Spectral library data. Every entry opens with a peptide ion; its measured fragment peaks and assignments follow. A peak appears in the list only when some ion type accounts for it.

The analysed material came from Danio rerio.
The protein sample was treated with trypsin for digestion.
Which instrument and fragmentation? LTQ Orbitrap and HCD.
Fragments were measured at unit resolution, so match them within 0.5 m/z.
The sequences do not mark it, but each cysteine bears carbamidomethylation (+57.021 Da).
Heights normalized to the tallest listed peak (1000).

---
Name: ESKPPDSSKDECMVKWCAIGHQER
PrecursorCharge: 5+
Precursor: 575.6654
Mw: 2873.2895
mz: [159.0, 175.1, 285.1, 313.8, 327.2, 370.1, 424.2, 432.2, 569.3, 570.3, 578.9, 626.3, 627.3, 642.9, 739.3, 795.9, 810.3, 902.4, 960.2, 970.5, 971.5, 1156.6, 1157.4, 1284.6]
intensity: [546, 285, 258, 178, 186, 126, 189, 411, 308, 148, 245, 1000, 423, 302, 338, 109, 405, 79, 63, 372, 198, 338, 160, 90]
assignment: ["immonium W", "y1", "y4^2+", "y5^2+", "b3-H2O", "y6^2+", "b4-H2O", "y3", "y4", "y4 isotope", "y9^2+", "y5", "y5 isotope", "y10^2+", "y6", "b14^2+", "y7 or b8-H2O", "y14^2+", "y15^2+", "y8", "y8 isotope", "y9", "y9 isotope", "y10"]
ID confidence: very strong, 99%

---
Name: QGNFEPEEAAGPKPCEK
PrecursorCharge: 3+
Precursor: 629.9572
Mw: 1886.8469
mz: [129.2, 147.1, 283.1, 379.8, 430.2, 524.5, 533.3, 624.1, 657.0, 712.4, 721.5, 795.2, 815.3, 886.7, 957.5, 1086.5, 1112.5, 1312.7, 1313.6]
intensity: [61, 101, 212, 56, 133, 149, 151, 699, 1000, 110, 60, 79, 131, 50, 76, 44, 36, 81, 19]
assignment: ["y1-H2O", "y1", "b3-NH3", "y6^2+", "b4-NH3", "y14-H2O^3+", "y4", "parent-H2O^3+", "y12^2+", "y13-H2O^2+", "y13^2+", "y14^2+", "y7", "y8", "y9", "y10", "b11-H2O", "y12", "y12 isotope"]
ID confidence: very strong, 99%

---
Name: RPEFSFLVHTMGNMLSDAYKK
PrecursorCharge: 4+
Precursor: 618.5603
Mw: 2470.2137
mz: [120.2, 129.1, 136.1, 147.0, 356.3, 420.1, 438.2, 509.3, 607.7, 664.3, 702.2, 711.3, 749.9, 759.1, 824.3, 877.3, 878.3, 976.6, 977.5, 1113.7]
intensity: [152, 601, 355, 187, 96, 99, 171, 354, 422, 152, 531, 359, 444, 1000, 187, 266, 105, 551, 405, 68]
assignment: ["immonium F", "a1 or y1-H2O", "immonium Y", "y1", "y6^2+", "y11^3+ or y3-H2O", "y3", "y4", "b10^2+", "b11-H2O^2+", "b12^2+", "y6", "b13-H2O^2+", "b13^2+", "y7 or b14^2+", "b7", "b7 isotope", "b8", "b8 isotope", "b9"]
ID confidence: very strong, 99%